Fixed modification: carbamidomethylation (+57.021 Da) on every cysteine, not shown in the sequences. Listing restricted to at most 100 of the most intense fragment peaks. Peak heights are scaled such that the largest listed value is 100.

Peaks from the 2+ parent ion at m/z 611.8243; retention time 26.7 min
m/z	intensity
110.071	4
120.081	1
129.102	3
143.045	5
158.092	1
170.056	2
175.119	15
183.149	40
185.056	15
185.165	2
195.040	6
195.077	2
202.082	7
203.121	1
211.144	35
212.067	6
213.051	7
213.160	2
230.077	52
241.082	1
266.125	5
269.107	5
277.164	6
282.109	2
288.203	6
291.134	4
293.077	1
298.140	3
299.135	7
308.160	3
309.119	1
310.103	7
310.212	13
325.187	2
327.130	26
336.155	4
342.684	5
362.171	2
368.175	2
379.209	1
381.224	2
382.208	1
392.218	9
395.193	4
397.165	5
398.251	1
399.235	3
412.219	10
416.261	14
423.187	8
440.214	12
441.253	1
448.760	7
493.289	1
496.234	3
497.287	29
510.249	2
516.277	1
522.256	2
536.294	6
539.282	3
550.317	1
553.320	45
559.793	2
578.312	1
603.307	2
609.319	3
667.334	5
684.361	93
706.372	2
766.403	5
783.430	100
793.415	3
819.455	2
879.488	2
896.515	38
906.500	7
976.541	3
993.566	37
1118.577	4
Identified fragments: 175.119 = y1 +R, 288.203 = y2 +L, 416.261 = y3 +Q, 553.320 = y4 +H, 684.361 = y5 +M, 342.684 = y5++, 783.430 = y6 +V, 392.218 = y6++, 896.515 = y7 +L, 448.760 = y7++, 993.566 = y8 +P, 497.287 = y8++, 230.077 = b2 +DN, 327.130 = b3 +P, 440.214 = b4 +L, 539.282 = b5 +V, 158.092 = y1-NH3, 398.251 = y3-H2O, 399.235 = y3-NH3, 536.294 = y4-NH3, 667.334 = y5-NH3, 766.403 = y6-NH3, 879.488 = y7-NH3, 976.541 = y8-NH3, 212.067 = b2-H2O, 213.051 = b2-NH3, 309.119 = b3-H2O, 310.103 = b3-NH3, 423.187 = b4-NH3, 522.256 = b5-NH3, 395.193 = b7-H2O++, 202.082 = a2, 299.135 = a3, 412.219 = a4, 603.307 = precursor-NH3++, 183.149 = int(PL-CO), 185.165 = int(LV-CO), 211.144 = int(PL), 213.160 = int(LV), 266.125 = int(HQ), 269.107 = int(MH), 310.212 = int(PLV), 325.187 = int(NPL), 368.175 = int(VMH), 379.209 = int(HQL), 397.165 = int(MHQ), 441.253 = int(PLVM), 496.234 = int(VMHQ), 510.249 = int(MHQL), 578.312 = int(PLVMH), 706.372 = int(PLVMHQ), 110.071 = immonium H
ID: DNPLVMHQLR [confident]
Calculated mass: 1221.6288 Da
Mass error: +4.3 ppm
Order not fixed by the main ion series: D1-N2

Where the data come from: Sample organism: Homo sapiens. Sample conditions: clinical group: histologically normal; time: adult; material: heart; extract: basic reversed-phase peptide fractionation; method: basic reversed-phase fractionation, LTQ Orbitrap Velos; fraction: 11. Fragmentation = HCD.